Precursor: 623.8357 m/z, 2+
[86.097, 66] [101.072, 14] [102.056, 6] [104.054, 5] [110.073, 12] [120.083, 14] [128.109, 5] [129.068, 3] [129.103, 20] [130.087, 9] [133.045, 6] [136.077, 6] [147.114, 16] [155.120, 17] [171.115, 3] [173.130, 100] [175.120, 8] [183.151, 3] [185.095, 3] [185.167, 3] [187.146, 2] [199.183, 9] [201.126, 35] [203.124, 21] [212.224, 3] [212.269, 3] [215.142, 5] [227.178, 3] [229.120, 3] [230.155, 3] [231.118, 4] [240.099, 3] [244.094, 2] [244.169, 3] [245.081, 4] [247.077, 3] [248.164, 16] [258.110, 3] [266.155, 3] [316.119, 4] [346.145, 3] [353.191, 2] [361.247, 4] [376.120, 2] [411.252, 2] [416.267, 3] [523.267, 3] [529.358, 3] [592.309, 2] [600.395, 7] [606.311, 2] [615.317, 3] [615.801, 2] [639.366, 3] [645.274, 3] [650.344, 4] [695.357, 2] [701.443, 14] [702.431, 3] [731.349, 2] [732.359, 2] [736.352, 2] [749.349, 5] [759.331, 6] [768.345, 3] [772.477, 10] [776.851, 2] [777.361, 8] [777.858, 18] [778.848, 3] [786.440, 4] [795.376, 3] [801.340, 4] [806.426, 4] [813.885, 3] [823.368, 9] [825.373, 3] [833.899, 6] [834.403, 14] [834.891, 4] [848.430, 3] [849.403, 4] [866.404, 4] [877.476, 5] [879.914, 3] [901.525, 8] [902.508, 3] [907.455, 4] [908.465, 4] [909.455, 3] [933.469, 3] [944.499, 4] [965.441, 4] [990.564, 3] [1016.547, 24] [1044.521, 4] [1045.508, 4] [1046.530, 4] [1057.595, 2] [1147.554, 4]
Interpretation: VMDEATALQLR, very likely
Calculated mass: 1245.6387 Da; Precursor error: +14.5 ppm; Backbone bonds with an ion: 8 of 10; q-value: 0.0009; Termini: one end was not made by the enzyme
Annotation: imm L/I at 86.097, imm Q at 101.072, imm E at 102.056, imm M at 104.054, y1 at 175.120, a2 at 203.124, b2 at 231.118, internal DEA at 316.119, b3 at 346.145, internal MDE at 376.120, y3 at 416.267, y4 at 529.358, y5 at 600.395, precursor-NH3(2+) at 615.317, y6 at 701.443, y7 at 772.477, y8 at 901.525, y9 at 1016.547

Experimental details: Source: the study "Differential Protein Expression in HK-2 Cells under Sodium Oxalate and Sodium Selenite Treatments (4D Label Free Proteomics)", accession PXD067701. The sample originates from Homo sapiens. The sample: strain: HK-2; material: cells. Digestion protease: trypsin. Fragmentation: HCD; instrument: Q Exactive.